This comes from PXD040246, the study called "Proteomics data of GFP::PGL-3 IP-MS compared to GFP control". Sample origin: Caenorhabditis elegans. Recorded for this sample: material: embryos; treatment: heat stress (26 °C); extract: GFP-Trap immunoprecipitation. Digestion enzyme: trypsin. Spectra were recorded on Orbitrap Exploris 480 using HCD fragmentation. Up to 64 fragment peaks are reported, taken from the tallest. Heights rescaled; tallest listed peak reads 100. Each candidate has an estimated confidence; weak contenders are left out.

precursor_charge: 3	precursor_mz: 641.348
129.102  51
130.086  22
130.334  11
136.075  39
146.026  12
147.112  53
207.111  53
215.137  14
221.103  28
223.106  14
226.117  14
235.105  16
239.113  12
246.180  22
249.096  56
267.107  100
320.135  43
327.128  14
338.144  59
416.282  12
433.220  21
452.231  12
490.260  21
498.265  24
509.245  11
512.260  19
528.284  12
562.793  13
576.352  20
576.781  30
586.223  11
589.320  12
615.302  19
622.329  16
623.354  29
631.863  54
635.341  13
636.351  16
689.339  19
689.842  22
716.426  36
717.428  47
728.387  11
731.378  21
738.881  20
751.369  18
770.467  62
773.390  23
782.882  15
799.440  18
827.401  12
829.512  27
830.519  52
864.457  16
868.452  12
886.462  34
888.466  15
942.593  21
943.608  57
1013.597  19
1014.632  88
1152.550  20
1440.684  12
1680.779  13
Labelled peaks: 129.10: y_1-H2O | 130.09: y_1-NH3 | 147.11: y_1 | 215.14: y_4-NH3++ | 246.18: y_2 | 512.26: b_9++ | 576.78: b_10++ | 589.32: y_11-NH3++ | 615.30: b_5 | 635.34: precursor-H2O+++ | 689.34: b_12++ | 689.84: b_12++ isotope | 728.39: b_6 | 738.88: b_13++ | 770.47: y_7 | 773.39: b_14-H2O++ | 799.44: b_7 | 868.45: b_8-H2O | 886.46: b_8 | 888.47: b_16++ | 1152.55: b_10
Hits: {"RIDTELASHEPQVSLVK": "high"}
Modifications: none
Share of listed intensity explained: 30%
Bonds covered: 10 of 16
Protein: Spectrin alpha chain (spc-1, Q21408)
Location: 1770-1786
Taxon: Caenorhabditis elegans
Measured neutral mass: 1921.022 Da
Order not shown by the fragments: R1-E5, P11-Q12, S14-L15